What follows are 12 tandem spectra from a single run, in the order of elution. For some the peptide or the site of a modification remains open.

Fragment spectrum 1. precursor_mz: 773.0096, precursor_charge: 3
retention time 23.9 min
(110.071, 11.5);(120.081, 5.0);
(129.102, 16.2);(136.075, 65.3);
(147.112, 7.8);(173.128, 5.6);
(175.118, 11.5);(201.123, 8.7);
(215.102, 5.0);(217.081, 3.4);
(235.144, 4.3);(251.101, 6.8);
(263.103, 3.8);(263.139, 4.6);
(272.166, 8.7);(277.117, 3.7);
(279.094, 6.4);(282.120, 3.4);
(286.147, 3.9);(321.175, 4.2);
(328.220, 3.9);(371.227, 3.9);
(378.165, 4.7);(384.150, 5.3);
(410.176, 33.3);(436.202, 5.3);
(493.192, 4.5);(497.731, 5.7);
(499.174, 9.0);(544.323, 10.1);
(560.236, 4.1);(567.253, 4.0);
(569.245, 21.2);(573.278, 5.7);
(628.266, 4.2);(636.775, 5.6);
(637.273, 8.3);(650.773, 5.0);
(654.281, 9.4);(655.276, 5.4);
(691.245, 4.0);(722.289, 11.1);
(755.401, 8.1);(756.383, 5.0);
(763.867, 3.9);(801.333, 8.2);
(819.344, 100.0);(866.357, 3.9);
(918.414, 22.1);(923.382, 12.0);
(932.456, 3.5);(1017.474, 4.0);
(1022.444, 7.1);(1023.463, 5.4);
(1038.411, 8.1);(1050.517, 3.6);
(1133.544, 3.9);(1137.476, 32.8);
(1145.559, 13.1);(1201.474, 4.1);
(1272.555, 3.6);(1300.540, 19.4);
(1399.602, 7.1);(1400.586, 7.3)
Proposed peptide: VDTNHSPDGVDYVVPGNDDSSK (high, 99%)
Theoretical neutral mass: 2316.0142 Da
Explained intensity: 72%
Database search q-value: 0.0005
Neutral mass: 2316.007 Da
Order taken from the database: V1-D2, T3-H5, P7-D8, G16-D18
Marked peaks: 819.344 is y8; 136.075 is Imm-Y; 410.176 is y8^2; 1137.476 is b11; 918.414 is y9; 569.245 is b11^2; 1300.540 is b12; 129.102 is y1-H2O; 923.382 is b9; 110.071 is Imm-H; 722.289 is y7; 654.281 is b6; 499.174 is int. PGNDD; 801.333 is y8-H2O; 147.112 is y1; 1022.444 is b10; 1399.602 is b13; 251.101 is int. DY-CO; 279.094 is int. DY; 384.150 is int. PGND; 436.202 is y4; 215.102 is b2; 650.773 is b12^2; 378.165 is int. VDY; 263.139 is int. YV; 235.144 is int. YV-CO; 321.175 is y3; 560.236 is b11-H2O^2; 567.253 is b5; 1017.474 is y10; 866.357 is b8; 217.081 is int. DT

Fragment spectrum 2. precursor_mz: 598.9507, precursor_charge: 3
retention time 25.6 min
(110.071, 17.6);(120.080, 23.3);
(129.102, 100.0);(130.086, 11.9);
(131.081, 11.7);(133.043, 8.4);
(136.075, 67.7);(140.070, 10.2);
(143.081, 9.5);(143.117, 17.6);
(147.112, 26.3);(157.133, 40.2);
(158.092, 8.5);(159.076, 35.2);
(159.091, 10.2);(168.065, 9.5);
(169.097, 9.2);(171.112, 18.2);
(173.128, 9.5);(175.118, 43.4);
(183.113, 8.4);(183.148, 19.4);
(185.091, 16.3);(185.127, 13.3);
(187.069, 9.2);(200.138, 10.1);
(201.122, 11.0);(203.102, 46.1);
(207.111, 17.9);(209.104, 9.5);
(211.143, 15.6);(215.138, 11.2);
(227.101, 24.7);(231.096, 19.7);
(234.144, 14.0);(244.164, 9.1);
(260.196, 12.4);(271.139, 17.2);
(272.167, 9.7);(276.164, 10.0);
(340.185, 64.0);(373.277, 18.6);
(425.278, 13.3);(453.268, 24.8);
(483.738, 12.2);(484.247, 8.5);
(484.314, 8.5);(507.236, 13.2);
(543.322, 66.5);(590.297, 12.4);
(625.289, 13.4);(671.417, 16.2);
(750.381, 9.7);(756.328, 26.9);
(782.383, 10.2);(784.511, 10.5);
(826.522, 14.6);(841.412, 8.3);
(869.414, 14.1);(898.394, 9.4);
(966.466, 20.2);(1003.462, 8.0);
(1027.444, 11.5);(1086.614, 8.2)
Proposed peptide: TEGSM[Oxidation]DAGNMLKPALSR isolated at M+1 (low, 50%) or TEGSMDAGNM[Oxidation]LKPALSR isolated at M+1 (very low, 10%) or TEGSM[Oxidation]DAGN[Deamidated]MLKPALSR (very low, 10%)
Neutral mass: 1793.830 Da (M+1 peak)
Marked peaks for the leading candidate: 543.322 is y5; 203.102 is a2; 175.118 is y1; 231.096 is b2; 671.417 is y6; 784.511 is y7; 782.383 is y15^2; 750.381 is y15-CH4SO^2; 272.167 is y5^2; 158.092 is y1-NH3; 1086.614 is y10

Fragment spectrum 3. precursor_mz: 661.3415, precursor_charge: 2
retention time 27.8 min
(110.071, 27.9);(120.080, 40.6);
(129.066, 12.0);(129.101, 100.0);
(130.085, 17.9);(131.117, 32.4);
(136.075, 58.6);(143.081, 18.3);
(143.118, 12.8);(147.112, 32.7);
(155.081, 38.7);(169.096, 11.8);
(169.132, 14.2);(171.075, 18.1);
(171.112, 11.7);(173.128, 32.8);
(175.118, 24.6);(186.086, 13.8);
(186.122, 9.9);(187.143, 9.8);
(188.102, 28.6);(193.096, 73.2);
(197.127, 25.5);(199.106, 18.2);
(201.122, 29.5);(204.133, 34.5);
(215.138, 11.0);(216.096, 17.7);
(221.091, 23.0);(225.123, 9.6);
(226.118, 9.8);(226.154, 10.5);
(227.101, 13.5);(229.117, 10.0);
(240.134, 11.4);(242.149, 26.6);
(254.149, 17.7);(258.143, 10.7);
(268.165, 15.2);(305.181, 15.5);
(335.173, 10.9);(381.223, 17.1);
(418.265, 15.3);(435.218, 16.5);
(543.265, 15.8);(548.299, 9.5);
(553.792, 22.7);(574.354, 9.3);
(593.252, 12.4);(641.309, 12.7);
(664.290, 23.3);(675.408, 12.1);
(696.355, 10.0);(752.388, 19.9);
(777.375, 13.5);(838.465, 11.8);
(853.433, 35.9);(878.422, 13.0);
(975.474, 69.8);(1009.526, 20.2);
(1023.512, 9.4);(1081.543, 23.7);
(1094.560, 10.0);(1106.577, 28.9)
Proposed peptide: NTPGVTGFVGSGTK (high, 98%)
Theoretical neutral mass: 1320.6674 Da
Explained intensity: 31%
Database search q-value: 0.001
Neutral mass: 1320.668 Da
Order taken from the database: N1-T2, G4-V5, G7-F8, V9-S11, G12-T13
Marked peaks: 129.101 is y1-H2O; 120.080 is Imm-F; 853.433 is y9; 147.112 is y1; 1106.577 is y12; 188.102 is a2; 553.792 is y12^2; 1009.526 is y11; 752.388 is y8; 130.085 is y1-NH3; 254.149 is int. PGV; 216.096 is b2; 305.181 is y3; 240.134 is int. GVT-H2O; 258.143 is int. GVT; 548.299 is y6

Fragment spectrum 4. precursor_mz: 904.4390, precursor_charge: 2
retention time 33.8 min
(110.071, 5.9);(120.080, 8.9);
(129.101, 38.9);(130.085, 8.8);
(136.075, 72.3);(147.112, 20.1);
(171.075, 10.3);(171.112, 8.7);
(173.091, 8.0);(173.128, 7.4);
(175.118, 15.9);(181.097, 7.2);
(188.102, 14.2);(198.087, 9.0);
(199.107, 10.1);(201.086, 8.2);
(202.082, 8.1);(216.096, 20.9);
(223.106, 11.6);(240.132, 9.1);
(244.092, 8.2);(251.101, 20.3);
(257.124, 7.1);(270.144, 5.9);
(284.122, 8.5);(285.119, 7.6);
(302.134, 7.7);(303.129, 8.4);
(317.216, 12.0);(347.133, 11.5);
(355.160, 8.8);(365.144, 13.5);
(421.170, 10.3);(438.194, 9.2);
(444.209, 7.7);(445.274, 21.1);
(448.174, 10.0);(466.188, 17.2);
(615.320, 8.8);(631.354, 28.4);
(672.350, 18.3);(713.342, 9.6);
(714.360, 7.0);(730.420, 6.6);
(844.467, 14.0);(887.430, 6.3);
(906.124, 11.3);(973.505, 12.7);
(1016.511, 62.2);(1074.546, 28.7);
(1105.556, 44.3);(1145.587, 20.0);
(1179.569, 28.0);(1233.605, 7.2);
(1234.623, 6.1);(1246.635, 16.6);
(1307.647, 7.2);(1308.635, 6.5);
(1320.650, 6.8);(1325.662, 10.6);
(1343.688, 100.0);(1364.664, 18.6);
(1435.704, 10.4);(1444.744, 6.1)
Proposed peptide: AETAAGQYPAETVAAMAR (fairly high, 90%)
Theoretical neutral mass: 1806.8570 Da
Explained intensity: 27%
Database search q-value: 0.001
Neutral mass: 1806.863 Da
Order taken from the database: A1-E2, P9-A17
Marked peaks: 136.075 is Imm-Y; 1016.511 is y10; 1179.569 is y11; 1364.664 is y13; 175.118 is y1; 1435.704 is y14; 355.160 is b4-H2O; 284.122 is b3-H2O; 201.086 is b2; 173.091 is a2; 302.134 is b3; 444.209 is b5; 1307.647 is y12; 257.124 is int. AGQ

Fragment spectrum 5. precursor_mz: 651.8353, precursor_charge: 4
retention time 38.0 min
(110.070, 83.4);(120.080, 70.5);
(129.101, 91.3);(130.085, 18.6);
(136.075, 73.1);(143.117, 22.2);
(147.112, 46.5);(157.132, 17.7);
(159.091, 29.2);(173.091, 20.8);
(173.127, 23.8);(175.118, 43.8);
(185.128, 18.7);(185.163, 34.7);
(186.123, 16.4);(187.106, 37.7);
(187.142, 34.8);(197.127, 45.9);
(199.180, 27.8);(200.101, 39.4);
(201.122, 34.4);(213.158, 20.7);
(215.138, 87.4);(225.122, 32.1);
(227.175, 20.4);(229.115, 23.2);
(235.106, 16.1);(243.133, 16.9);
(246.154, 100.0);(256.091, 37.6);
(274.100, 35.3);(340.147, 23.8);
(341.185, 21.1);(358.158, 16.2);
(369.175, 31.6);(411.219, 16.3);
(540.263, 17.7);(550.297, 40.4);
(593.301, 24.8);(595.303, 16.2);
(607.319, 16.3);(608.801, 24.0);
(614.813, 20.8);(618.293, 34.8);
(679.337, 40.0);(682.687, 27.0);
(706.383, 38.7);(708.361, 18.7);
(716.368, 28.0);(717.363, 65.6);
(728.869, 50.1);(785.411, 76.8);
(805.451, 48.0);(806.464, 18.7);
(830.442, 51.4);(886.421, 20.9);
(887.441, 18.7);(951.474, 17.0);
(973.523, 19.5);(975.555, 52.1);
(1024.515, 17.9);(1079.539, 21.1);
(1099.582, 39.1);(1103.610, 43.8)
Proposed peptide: ELDVTPERPITVDNGHLVAWDAR isolated at M+1 (fairly high, 85%) or ELDVTPERPITVDN[Deamidated]GHLVAWDAR (very low, 10%)
A deamidated peptide is hard to tell from a heavier isotope of the unmodified one.
Theoretical neutral mass: 2602.3140 Da
Explained intensity: 32%
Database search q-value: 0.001
Neutral mass: 2603.312 Da (M+1 peak)
Order taken from the database: E1-L2, P6-E7, R8-N14, G15-H16, A19-D21
Marked peaks for the leading candidate: 246.154 is y2; 215.138 is a2; 110.070 is Imm-H; 717.363 is y6; 830.442 is y7; 175.118 is y1; 618.293 is y5; 225.122 is b2-H2O; 159.091 is Imm-W; 716.368 is y19^3; 682.687 is y18^3; 340.147 is b3-H2O; 887.441 is b16^2; 1024.515 is y9; 540.263 is b5-H2O; 243.133 is b2; 607.319 is y16^3; 358.158 is b3

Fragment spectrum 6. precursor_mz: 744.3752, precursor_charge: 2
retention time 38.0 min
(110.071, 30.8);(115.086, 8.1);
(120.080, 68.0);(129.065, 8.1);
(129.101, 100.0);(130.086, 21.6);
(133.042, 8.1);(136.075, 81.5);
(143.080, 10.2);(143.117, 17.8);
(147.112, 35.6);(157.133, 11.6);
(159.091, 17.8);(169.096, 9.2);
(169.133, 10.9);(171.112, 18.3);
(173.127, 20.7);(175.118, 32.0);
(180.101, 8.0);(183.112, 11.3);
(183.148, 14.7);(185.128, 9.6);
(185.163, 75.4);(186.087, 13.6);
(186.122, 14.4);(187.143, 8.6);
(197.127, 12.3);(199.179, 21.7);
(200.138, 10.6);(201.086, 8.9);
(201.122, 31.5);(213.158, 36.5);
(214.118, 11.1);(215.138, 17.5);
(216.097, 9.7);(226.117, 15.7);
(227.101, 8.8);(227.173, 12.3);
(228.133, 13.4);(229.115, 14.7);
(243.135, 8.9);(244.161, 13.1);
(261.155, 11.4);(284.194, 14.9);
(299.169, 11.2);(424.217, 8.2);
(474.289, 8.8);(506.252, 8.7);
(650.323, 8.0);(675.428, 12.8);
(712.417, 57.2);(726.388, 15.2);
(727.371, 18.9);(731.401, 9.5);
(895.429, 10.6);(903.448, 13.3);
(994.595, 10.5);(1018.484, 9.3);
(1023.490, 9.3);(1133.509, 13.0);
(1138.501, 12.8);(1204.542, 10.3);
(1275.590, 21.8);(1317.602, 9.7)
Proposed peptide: IVAADN[Deamidated]GDAWLDVK (high, 99%)
Theoretical neutral mass: 1486.7304 Da
Explained intensity: 32%
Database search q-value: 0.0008
Neutral mass: 1486.736 Da
Order taken from the database: I1-V2, G7-D8, A9-W10, L11-V13
Marked peaks: 129.101 is y1-H2O; 185.163 is a2; 213.158 is b2; 147.112 is y1; 1275.590 is y12; 130.086 is y1-NH3; 159.091 is Imm-W; 284.194 is b3; 903.448 is y8; 1133.509 is y10; 1204.542 is y11; 731.401 is y6; 1018.484 is y9; 474.289 is y4

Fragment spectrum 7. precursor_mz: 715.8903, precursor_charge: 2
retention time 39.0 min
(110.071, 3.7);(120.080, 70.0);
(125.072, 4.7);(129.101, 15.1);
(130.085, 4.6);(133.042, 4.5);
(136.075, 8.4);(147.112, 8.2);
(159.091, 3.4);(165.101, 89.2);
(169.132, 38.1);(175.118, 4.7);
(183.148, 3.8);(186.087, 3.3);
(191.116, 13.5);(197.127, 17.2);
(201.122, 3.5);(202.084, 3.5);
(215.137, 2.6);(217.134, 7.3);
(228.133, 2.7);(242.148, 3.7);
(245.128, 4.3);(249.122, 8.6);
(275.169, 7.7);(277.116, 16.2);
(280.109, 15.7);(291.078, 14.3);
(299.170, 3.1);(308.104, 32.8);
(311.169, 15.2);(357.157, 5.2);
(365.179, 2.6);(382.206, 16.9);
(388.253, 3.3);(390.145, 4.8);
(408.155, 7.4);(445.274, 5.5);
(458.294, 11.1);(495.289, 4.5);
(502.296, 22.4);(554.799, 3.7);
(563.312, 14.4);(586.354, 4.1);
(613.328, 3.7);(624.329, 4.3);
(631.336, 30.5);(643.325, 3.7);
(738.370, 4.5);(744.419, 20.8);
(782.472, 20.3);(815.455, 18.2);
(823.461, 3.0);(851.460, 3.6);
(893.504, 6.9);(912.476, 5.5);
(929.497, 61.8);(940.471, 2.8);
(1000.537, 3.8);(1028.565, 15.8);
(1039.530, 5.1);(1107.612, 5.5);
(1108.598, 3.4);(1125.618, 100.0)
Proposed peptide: EFMIQPVGAPTLK (medium, 80%)
Neutral mass: 1429.766 Da
Marked peaks: 120.080 is Imm-F; 782.472 is y8; 277.116 is b2; 129.101 is y1-H2O; 458.294 is y4; 249.122 is a2; 147.112 is y1; 408.155 is b3; 893.504 is y9-NH3; 390.145 is b3-H2O; 130.085 is y1-NH3; 586.354 is y6

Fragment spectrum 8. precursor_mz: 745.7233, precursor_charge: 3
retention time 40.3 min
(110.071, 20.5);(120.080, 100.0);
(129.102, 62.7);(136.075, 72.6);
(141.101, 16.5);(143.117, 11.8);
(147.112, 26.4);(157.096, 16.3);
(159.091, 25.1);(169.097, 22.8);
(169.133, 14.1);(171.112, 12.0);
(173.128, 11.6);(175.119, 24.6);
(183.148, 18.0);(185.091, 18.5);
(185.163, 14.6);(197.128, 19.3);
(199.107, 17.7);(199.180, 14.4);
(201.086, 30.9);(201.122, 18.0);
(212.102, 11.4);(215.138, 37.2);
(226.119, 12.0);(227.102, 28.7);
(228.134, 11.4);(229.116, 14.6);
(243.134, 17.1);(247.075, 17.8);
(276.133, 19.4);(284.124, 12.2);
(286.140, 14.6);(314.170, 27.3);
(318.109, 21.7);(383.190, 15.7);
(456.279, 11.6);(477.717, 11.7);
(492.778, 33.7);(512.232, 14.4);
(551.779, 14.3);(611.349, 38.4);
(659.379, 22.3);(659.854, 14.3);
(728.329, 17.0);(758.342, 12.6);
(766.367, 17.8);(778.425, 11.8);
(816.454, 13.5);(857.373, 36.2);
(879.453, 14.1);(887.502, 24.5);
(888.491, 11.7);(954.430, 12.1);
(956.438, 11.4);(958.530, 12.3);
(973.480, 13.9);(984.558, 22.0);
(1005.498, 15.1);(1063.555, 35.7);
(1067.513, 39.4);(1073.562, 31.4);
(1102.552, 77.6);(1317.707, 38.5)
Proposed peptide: YGEGAHIEPLPSPAMTKPNLL (fairly high, 90%)
Theoretical neutral mass: 2234.1405 Da
Explained intensity: 21%
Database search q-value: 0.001
Neutral mass: 2234.148 Da
Order taken from the database: Y1-I7, P11-S12, M15-K17, P18-L21
Marked peaks: 136.075 is Imm-Y; 1067.513 is b10; 857.373 is b8; 492.778 is y9^2; 887.502 is y8; 984.558 is y9; 110.071 is Imm-H; 728.329 is b7; 816.454 is y7; 954.430 is b9; 477.717 is b9^2; 456.279 is y4

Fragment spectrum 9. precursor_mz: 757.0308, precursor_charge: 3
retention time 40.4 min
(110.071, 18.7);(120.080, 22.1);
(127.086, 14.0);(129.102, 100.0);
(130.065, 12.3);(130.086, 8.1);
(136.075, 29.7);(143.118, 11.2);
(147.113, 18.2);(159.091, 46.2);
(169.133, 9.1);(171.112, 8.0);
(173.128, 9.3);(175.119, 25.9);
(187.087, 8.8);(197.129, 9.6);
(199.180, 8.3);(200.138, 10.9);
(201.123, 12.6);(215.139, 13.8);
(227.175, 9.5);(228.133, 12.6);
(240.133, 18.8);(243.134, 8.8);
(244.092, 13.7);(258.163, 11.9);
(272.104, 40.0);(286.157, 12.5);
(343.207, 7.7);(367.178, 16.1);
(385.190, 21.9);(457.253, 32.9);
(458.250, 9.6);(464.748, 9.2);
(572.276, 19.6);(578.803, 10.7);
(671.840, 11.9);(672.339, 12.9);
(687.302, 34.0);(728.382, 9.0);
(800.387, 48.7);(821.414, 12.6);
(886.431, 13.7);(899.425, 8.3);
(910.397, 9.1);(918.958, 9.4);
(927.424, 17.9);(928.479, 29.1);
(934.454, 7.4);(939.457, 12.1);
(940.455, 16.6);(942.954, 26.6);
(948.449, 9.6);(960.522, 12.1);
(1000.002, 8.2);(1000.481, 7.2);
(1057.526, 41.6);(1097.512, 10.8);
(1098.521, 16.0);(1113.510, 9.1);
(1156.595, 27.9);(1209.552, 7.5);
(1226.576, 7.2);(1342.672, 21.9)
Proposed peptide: C[Pyro-carbamidomethyl]KINEEGIWVEKLDDNPAR (medium, 75%)
Neutral mass: 2268.071 Da
Marked peaks: 800.387 is y7; 159.091 is Imm-W; 1057.526 is y9; 272.104 is b2; 687.302 is y6; 457.253 is y4; 928.479 is y8; 1156.595 is y10; 942.954 is y16^2; 175.119 is y1; 1342.672 is y11; 385.190 is b3; 572.276 is y5; 927.424 is b8; 367.178 is b3-H2O; 244.092 is int. NE; 672.339 is y11^2 isotope; 821.414 is y14^2; 228.133 is int. IN; 286.157 is int. WV; 671.840 is y11^2; 143.118 is int. GI-CO; 200.138 is int. IN-CO; 578.803 is y10^2; 464.748 is y8^2; 1113.510 is b9; 910.397 is b8-NH3; 728.382 is y12^2; 899.425 is a8; 171.112 is int. GI; 343.207 is y3; 934.454 is y16-NH3^2

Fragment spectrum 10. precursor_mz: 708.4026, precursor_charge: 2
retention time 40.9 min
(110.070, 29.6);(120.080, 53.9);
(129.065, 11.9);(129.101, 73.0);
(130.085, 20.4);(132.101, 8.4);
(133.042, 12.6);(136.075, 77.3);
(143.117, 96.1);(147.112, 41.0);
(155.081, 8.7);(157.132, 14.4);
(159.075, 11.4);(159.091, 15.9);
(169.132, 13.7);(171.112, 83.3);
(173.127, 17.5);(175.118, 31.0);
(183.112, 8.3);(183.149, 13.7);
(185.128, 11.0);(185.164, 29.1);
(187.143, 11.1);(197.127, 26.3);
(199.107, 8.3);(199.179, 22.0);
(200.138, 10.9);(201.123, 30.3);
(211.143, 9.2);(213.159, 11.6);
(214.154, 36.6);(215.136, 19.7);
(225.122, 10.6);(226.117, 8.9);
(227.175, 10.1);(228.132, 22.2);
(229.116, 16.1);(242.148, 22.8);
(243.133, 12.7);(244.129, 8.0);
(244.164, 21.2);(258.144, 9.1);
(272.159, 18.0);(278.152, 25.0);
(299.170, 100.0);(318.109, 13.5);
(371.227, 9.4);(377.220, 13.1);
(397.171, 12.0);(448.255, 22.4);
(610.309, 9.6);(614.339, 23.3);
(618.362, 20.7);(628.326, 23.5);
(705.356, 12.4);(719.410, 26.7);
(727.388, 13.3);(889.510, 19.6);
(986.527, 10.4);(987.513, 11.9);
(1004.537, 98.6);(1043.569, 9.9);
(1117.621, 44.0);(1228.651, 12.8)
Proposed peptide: AVQIN[Deamidated]GLTGLAVMK (fairly high, 90%)
Theoretical neutral mass: 1414.7854 Da
Explained intensity: 64%
Neutral mass: 1414.791 Da
Order taken from the database: A1-V2, G6-L7, G9-L10
Marked peaks: 299.170 is b3; 1004.537 is y10; 143.117 is a2; 171.112 is b2; 129.101 is y1-H2O; 1117.621 is y11; 147.112 is y1; 214.154 is int. QI-CO; 201.123 is int. IN[Deamidated]-CO; 719.410 is y7; 197.127 is int. LT-H2O; 278.152 is y2; 614.339 is y12-H2O^2; 242.148 is int. QI; 448.255 is y4; 228.132 is int. VQ; 618.362 is y6; 130.085 is y1-NH3; 215.136 is int. LT; 889.510 is y9; 272.159 is int. GLT; 229.116 is int. IN[Deamidated]; 157.132 is int. LA-CO; 377.220 is y3; 1228.651 is y12-NH3; 987.513 is y10-NH3; 159.075 is int. TG; 187.143 is int. LT-CO; 185.128 is int. LA; 200.138 is int. VQ-CO; 986.527 is y10-H2O

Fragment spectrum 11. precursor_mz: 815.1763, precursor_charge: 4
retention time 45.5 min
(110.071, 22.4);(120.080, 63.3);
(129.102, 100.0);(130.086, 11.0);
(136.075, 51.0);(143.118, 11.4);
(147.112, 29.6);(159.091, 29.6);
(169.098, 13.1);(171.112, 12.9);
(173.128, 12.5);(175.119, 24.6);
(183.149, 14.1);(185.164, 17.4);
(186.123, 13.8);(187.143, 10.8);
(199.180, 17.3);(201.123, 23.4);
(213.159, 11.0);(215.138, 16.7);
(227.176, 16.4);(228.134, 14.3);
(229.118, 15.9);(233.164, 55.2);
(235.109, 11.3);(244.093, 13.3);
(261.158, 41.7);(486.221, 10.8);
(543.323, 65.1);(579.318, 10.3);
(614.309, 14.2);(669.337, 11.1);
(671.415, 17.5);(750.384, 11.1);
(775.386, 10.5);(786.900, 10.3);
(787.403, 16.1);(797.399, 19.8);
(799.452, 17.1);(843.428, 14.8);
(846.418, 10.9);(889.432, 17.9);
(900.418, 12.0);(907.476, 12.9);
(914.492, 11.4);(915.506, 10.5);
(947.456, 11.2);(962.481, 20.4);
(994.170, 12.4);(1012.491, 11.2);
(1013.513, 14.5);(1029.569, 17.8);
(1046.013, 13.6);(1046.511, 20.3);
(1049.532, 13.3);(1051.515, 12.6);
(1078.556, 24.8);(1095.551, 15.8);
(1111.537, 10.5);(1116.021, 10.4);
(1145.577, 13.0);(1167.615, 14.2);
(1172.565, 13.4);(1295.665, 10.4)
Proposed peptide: LFIDELHTVVGAGKTEGSMDAGNMLKPALSR (fairly high, 90%)
Theoretical neutral mass: 3256.6584 Da
Explained intensity: 37%
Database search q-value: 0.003
Neutral mass: 3256.676 Da
Order taken from the database: I3-H7, T8-V9, G11-K14, T15-D20, A21-G22, N23-L25, P27-S30
Marked peaks: 543.323 is y5; 120.080 is Imm-F; 233.164 is a2; 261.158 is b2; 175.119 is y1; 110.071 is Imm-H; 1046.511 is y21^2 isotope; 797.399 is y24^3; 889.432 is y17^2; 1029.569 is y9; 671.415 is y6; 1095.551 is y22^2; 228.134 is int. VGA; 1167.615 is b10; 1046.013 is y21^2; 244.093 is int. DAG; 786.900 is y30^4; 579.318 is y11^2

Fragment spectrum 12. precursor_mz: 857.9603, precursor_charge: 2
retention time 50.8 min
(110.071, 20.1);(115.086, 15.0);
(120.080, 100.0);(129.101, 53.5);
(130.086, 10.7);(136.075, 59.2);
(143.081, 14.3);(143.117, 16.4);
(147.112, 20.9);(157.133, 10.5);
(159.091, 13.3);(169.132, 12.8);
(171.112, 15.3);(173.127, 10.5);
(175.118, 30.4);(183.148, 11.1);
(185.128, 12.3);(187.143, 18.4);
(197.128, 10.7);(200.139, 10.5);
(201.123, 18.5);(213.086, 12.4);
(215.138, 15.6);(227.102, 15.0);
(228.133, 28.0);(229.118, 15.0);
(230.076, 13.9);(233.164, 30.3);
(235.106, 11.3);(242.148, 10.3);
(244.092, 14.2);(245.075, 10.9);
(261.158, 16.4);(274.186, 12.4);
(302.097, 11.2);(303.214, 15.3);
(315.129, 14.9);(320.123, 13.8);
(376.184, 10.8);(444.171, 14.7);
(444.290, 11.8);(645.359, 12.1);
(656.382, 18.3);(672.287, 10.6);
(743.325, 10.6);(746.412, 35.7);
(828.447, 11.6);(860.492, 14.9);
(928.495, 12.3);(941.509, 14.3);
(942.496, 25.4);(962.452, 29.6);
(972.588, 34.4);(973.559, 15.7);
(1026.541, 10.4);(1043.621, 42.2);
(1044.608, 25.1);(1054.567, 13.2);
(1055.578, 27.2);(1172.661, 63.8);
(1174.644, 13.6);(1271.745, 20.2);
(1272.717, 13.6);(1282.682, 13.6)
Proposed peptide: AAGDEVEALITNIDRK (fairly high, 90%)
Theoretical neutral mass: 1713.8897 Da
Explained intensity: 33%
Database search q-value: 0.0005
Neutral mass: 1713.906 Da
Order taken from the database: G3-D4, N12-D14
Marked peaks: 1172.661 is y10; 129.101 is y1-H2O; 1043.621 is y9; 746.412 is y6; 972.588 is y8; 147.112 is y1; 1271.745 is y11; 303.214 is y2; 115.086 is a2; 315.129 is b4; 444.171 is b5; 143.081 is b2; 244.092 is int. AGD; 645.359 is y5; 302.097 is int. GDE; 130.086 is y1-NH3; 743.325 is b8; 672.287 is b7

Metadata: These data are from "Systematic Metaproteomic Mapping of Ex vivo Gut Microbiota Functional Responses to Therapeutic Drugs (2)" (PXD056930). Recorded for this sample: organism: human gut metagenome; material: feces (ex vivo cultured gut microbiota). Digestion of the proteins employed trypsin. Instrument: Orbitrap Exploris 480 (fragmentation by HCD).